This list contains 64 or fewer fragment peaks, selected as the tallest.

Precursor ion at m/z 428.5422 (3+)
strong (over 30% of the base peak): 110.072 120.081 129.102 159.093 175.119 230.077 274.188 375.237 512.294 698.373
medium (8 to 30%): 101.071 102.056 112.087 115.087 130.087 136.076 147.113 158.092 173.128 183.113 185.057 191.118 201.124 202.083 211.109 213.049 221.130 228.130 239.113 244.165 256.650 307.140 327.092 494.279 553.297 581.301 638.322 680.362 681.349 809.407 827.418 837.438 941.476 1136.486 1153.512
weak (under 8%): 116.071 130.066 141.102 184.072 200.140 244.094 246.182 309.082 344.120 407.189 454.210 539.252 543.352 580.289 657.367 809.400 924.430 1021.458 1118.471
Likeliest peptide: LNDNEWHTVR [99%]
Elemental formula: C55H82N18O18
Calculated monoisotopic mass: 1282.6054 Da
Error: -0.5 ppm
Intensity explained: 60%
Cleavages seen: 6 of 9
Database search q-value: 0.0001
Neutral mass: 1282.605 Da
Identified fragments:
mz,ion
512.294,y4
698.373,y5
175.119,y1
110.072,imm H
375.237,y3
274.188,y2
159.093,imm W
230.077,internal ND
183.113,internal TV-H2O
173.128,internal TV-CO
827.418,y6
809.407,y6-H2O
256.650,y4++
158.092,y1-NH3
681.349,y5-NH3
102.056,imm E
680.362,y5-H2O
112.087,imm R-NH3
1153.512,y9-NH3
211.109,b2-NH3
201.124,internal TV
202.083,internal ND-CO
239.113,internal HT
924.430,y7-NH3
244.094,internal NE
344.120,internal NDN
200.140,a2

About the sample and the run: Sample species: Rattus norvegicus. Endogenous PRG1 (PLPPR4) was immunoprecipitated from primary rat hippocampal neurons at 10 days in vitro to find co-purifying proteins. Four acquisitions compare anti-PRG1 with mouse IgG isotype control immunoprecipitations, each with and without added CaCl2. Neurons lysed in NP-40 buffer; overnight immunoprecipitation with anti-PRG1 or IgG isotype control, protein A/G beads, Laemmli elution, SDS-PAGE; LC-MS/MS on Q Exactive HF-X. Recorded for this sample: material: primary hippocampal neurons, immunoprecipitate; time: 10 days in vitro. Proteins were subjected to digestion with trypsin. MS instrument: Q Exactive HF-X. Where isotope peaks gave a fragment's charge, it was converted to its singly charged m/z.